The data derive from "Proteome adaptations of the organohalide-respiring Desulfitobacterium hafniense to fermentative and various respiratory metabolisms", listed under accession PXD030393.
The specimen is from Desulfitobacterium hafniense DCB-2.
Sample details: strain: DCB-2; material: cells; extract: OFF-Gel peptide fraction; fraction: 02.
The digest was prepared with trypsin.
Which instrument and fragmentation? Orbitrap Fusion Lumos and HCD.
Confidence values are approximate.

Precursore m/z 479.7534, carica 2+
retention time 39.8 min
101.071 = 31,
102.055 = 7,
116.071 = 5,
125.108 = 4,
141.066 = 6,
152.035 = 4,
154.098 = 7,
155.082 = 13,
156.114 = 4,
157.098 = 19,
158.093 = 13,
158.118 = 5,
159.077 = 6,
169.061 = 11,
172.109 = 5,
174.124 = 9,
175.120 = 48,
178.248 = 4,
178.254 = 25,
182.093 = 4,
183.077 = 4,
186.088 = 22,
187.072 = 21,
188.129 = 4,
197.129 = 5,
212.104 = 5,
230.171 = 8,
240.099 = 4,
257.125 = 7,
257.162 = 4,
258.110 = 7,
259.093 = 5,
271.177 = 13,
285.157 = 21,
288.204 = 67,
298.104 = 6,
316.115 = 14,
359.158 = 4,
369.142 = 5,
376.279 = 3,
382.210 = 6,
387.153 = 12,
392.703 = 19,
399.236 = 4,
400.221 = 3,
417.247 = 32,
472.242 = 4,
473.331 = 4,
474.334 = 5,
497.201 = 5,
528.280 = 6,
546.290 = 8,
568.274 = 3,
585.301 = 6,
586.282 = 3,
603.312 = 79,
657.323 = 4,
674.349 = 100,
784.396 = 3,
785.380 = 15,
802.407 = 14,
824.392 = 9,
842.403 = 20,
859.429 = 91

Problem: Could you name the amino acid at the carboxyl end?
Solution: Arginine [R].

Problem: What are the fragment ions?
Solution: y1 (175.120); y2 (288.204); y3 (417.247); y4 (546.290); y5 (603.312); y6 (674.349); y7 (802.407); y8 (859.429); b2 (157.098); b3 (285.157); y1-NH3 (158.093); y2-NH3 (271.177); y3-H2O (399.236); y3-NH3 (400.221); y4-H2O (528.280); y5-H2O (585.301); y5-NH3 (586.282); y6-NH3 (657.323); y7-NH3 (785.380); y7-H2O(2+) (392.703); y8-NH3 (842.403); a3 (257.162); int(GE-CO) (159.077); int(GE-H2O) (169.061); int(GQ) (186.088); int(GE) (187.072); int(AGE-H2O) (240.099); int(GQA) (257.125); int(AGE) (258.110); int(EE) (259.093); int(GEE-H2O) (298.104); int(GEE) (316.115); int(AGEE) (387.153); immonium Q (101.071); immonium E (102.055)

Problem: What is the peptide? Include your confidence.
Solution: VGQAGEEIR
Posterior probability: 99%
Competing matches: nothing close

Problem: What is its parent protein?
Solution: Precorrin-2 C20-methyltransferase (Dhaf_1297, B8G235), residues 215 to 223.